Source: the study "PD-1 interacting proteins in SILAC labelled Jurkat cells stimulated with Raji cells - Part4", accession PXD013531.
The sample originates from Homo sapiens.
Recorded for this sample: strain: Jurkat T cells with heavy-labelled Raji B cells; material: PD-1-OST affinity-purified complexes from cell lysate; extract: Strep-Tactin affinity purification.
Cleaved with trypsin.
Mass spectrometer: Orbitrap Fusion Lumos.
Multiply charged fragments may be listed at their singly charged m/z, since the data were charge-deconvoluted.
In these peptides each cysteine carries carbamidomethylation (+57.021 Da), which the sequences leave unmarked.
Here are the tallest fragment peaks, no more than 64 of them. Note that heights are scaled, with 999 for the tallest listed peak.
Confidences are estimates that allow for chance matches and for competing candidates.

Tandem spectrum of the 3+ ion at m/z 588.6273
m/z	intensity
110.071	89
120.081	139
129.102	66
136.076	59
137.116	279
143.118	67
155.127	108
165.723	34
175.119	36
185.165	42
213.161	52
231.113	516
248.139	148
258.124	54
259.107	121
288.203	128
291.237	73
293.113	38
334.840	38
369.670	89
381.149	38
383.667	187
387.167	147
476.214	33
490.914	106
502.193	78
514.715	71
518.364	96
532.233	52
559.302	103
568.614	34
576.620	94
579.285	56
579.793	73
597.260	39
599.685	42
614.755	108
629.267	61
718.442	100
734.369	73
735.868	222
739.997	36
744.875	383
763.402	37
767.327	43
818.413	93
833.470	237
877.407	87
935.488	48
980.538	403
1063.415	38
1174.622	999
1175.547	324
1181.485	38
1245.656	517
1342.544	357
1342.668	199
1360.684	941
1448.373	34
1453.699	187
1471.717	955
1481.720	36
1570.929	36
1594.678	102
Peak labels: 155.13 = y1+ | 291.24 = y2+ | 518.36 = y4+ | 718.44 = y6+ | 833.47 = y7+ | 980.54 = y8+ | 559.30 = y9++ | 1174.62 = y10+ | 1245.66 = y11+ | 1360.68 = y12+ | 744.88 = y13++ | 818.41 = y14++ | 137.12 = y1-H2O+ | 1342.67 = y12-H2O+ | 1471.72 = y13-NH3+ | 735.87 = y13-H2O++ | 258.12 = b2-H2O+ | 259.11 = b2-NH3+ | 387.17 = b3-NH3+ | 502.19 = b4-NH3+ | 629.27 = b6-H2O+ | 383.67 = b7-H2O++ | 514.72 = b9-H2O++ | 614.76 = b11-H2O++ | 1342.54 = b12-H2O+ | 248.14 = a2+ | 381.15 = internal DAGH | 110.07 = immonium H | 120.08 = immonium F
Suggested sequence: QFQDAGHFDAENIK(+8)K(+8) (99%)
Molecular formula: C65[13C]12H114N18[15N]4O25
Calculated monoisotopic mass: 1762.8609 Da
Mass error: -0.5 ppm
Explained intensity: 72%
Bond coverage: 12 of 14
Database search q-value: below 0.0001
From protein: Spectrin alpha chain, non-erythrocytic 1 (SPTAN1, Q13813)
Location: 743-757
Precursor neutral mass: 1762.860 Da
Residues whose order the peaks leave open: A10-E11, N12-I13